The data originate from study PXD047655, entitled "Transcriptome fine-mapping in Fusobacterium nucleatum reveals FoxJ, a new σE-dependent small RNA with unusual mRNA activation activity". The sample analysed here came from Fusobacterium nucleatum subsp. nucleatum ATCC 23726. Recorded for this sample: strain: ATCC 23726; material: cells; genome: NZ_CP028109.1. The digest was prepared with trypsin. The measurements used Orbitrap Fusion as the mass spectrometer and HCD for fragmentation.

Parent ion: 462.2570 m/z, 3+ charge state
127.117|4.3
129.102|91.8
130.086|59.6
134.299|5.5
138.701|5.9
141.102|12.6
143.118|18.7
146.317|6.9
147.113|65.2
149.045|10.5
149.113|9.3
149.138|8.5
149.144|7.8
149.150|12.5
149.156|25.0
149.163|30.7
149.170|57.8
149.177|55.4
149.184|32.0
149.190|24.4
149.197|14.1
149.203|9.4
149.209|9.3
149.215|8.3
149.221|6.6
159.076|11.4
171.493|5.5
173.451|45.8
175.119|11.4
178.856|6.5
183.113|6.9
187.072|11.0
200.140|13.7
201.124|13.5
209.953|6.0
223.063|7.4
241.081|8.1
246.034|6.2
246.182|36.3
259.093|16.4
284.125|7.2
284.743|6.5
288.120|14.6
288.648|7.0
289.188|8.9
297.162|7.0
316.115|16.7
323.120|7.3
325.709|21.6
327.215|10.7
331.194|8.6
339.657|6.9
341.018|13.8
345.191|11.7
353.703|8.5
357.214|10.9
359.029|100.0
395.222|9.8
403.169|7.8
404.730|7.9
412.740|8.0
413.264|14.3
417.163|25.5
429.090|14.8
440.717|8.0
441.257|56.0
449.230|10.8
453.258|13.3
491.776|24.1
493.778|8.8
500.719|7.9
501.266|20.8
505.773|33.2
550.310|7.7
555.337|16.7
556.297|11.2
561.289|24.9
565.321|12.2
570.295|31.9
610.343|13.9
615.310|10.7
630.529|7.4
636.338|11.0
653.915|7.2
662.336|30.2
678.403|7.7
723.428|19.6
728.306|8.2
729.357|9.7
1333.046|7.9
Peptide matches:
1. LGRNPK[Carbamidomethyl]TGEEVK (0.70)
Observed mass: 1383.749 Da
Fragment ions:
ion	m/z
y1-18	129.10
y1	147.11
y1-17	130.09
b4	441.26
y2	246.18
b9^2	505.77
b10^2	570.30
y6	662.34
int TGEE	417.16
y5	561.29
b6	723.43
a2	143.12
int GEE	316.12
int TGE	288.12
a4	413.26
y11^2	636.34
y3-18	357.21
b3	327.22
b6-17^2	353.70
b7^2	412.74